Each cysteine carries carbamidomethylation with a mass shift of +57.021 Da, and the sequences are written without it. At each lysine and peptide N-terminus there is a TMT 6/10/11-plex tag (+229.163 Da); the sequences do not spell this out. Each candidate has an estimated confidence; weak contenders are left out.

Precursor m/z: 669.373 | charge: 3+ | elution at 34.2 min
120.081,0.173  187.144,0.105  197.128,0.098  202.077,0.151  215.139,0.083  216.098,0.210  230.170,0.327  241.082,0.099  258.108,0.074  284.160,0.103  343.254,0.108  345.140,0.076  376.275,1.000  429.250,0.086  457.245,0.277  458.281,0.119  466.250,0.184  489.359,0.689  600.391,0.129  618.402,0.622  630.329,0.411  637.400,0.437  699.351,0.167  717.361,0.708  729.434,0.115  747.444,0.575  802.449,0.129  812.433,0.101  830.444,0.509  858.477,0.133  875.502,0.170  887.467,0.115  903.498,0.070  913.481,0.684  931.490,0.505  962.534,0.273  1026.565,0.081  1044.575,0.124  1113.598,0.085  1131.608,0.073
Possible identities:
1. IN[+0.9840]GDSLTLSQEELK 0.99
Modified residues: deamidation on N2
Theoretical neutral mass: 2005.0985 Da
Share of listed intensity explained: 85%
Backbone bonds with an ion: 12 of 13
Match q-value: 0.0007
Observed mass: 2005.097 Da
Fragment matches: 187.144 [internal LT-CO]; 197.128 [internal LT-H2O]; 215.139 [internal LT]; 216.098 [internal SQ]; 230.170 [intact tag]; 258.108 [internal QE]; 343.254 [b1]; 345.140 [internal SQE]; 376.275 [y1]; 429.250 [y5-H2O 2+]; 458.281 [b2]; 489.359 [y2]; 600.391 [y3-H2O]; 618.402 [y3]; 630.329 [b4]; 699.351 [b5-H2O]; 717.361 [b5]; 729.434 [y4-H2O]; 747.444 [y4]; 802.449 [a6]; 812.433 [b6-H2O]; 830.444 [b6]; 858.477 [y5-NH3]; 875.502 [y5]; 903.498 [a7]; 913.481 [b7-H2O]; 931.490 [b7]; 962.534 [y6]; 1026.565 [b8-H2O]; 1044.575 [b8]; 1113.598 [b9-H2O]; 1131.608 [b9]

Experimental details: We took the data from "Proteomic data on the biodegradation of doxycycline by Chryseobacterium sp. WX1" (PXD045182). The sample was taken from Chryseobacterium sp. P567. Sample details: strain: WX1; material: cells; time: 24 h; medium: doxycycline degradation medium. The digesting enzyme was trypsin. Spectra were acquired by HCD fragmentation; the instrument was Orbitrap Exploris 480.